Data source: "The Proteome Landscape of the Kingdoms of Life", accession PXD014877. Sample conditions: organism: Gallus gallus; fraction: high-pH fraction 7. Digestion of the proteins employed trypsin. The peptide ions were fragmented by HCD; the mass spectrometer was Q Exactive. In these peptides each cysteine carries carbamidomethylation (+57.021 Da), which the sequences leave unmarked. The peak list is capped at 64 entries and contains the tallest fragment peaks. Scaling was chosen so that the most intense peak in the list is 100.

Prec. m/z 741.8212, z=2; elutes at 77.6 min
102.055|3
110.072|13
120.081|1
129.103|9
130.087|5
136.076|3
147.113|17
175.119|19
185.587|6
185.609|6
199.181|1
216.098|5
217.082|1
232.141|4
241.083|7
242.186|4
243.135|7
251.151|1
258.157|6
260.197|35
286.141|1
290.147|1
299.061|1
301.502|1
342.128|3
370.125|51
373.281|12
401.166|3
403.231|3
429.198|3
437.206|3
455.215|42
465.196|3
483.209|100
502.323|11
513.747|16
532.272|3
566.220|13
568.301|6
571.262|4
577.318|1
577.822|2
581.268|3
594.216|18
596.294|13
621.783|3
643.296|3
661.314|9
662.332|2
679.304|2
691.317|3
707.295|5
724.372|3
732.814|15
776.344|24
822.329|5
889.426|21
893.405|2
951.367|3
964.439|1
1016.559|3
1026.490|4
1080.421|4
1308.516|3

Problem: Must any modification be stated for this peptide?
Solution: Yes; cyclisation to pyroglutamate on the N-terminus.

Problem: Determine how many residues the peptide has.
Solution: Peptide length = 12 residues.

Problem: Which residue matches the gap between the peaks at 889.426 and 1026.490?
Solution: The interval measures 137.064 and matches histidine (H), residue mass 137.059.

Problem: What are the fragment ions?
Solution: {"102.06": "immonium E", "110.07": "immonium H", "175.12": "y1", "241.08": "b2", "290.15": "y2", "342.13": "b3", "403.23": "y3", "513.75": "y8^2+", "532.27": "y4", "566.22": "a5", "571.26": "y9^2+", "594.22": "b5", "621.78": "y10^2+", "643.30": "y5-H2O", "661.31": "y5", "679.30": "a6", "707.30": "b6", "732.81": "precursor-H2O^2+", "776.34": "y6", "822.33": "b7", "889.43": "y7", "951.37": "b8", "1026.49": "y8", "1080.42": "b9", "1308.52": "b11"}

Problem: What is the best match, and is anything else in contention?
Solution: [Gln->pyro-Glu]-QETDHLDEELDR
Estimated confidence: 99%
Other possibilities: n/a

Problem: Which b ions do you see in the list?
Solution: b2, b3, b5, b6, b7, b8, b9 and b11.